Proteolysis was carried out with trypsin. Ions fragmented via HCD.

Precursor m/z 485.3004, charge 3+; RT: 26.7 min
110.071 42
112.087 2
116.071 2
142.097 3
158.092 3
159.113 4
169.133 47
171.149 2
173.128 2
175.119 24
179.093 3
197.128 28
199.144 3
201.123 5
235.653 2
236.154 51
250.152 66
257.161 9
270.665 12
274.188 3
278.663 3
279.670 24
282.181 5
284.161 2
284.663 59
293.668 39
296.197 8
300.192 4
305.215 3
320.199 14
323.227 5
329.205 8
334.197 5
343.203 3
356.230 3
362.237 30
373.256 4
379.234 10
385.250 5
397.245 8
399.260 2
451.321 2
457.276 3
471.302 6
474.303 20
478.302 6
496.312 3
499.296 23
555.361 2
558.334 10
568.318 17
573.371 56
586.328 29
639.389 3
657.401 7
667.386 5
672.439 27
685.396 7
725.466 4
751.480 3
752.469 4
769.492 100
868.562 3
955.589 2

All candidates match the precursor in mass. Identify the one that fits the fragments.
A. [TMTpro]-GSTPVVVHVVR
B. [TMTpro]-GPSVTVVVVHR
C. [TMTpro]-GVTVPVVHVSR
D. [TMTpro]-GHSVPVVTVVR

D fits best.

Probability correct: 99%
Fragment annotation: 110.071 (imm H), 112.087 (imm R-17), 158.092 (y(1)-17), 169.133 (VP-28 internal), 171.149 (VV-28 internal), 173.128 (VT-28 internal), 175.119 (y(1)), 197.128 (VP internal), 199.144 (VV internal), 201.123 (VT internal), 250.152 (b(2)^2+), 257.161 (y(2)-17), 274.188 (y(2)), 282.181 (VVT-18 internal), 284.161 (SVP internal), 284.663 (b(3)-18^2+), 293.668 (b(3)^2+), 296.197 (VPV internal), 300.192 (VVT internal), 305.215 (tag ion), 334.197 (b(4)-18^2+), 343.203 (b(4)^2+), 356.230 (y(3)-17), 362.237 (b(1)), 373.256 (y(3)), 385.250 (y(7)^2+), 397.245 (PVVT internal), 399.260 (VVTV internal), 457.276 (y(4)-17), 471.302 (a(2)), 474.303 (y(4)), 478.302 (y(9)^2+), 496.312 (PVVTV internal), 499.296 (b(2)), 555.361 (y(5)-18), 558.334 (a(3)), 568.318 (b(3)-18), 573.371 (y(5)), 586.328 (b(3)), 657.401 (a(4)), 667.386 (b(4)-18), 672.439 (y(6)), 685.396 (b(4)), 751.480 (y(7)-18), 752.469 (y(7)-17), 769.492 (y(7)), 868.562 (y(8)), 955.589 (y(9))